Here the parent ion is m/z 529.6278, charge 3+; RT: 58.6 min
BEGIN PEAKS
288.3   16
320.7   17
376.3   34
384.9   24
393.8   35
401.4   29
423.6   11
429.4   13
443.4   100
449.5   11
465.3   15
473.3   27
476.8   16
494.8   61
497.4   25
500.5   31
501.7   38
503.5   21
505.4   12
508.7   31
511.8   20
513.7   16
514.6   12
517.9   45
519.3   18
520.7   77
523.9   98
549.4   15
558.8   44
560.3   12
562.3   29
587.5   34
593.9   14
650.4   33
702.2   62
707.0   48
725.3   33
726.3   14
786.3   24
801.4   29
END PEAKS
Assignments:
288.3 y2 +IR
587.5 y5 +GEL
702.2 y6 +D
801.4 y7 +V
465.3 y8^2+ +Q
786.3 b6
393.8 b6^2+
443.4 b7^2+ +V
593.9 b10^2+ +DGE
650.4 b11^2+ +L
707.0 b12^2+ +I
384.9 b6-H2O^2+
401.4 y3 or y7^2+
500.5 b3 or b8^2+
523.9 parent-H2O^3+
Possible peptides: {"[TMT6plex]-AAQTGQVDGELIR": "very high"}
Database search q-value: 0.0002
From protein: Microtubule cross-linking factor 2 (Mtcl2, E1U8D0)
Protein positions: 283-295
Order not shown by the fragments: A1-G5, G9-E10

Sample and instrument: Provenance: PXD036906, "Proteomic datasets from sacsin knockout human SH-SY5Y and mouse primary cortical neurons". This one is from Mus musculus. Enzyme: trypsin. Frag. method: CID. Fragment tolerance: 0.5 m/z.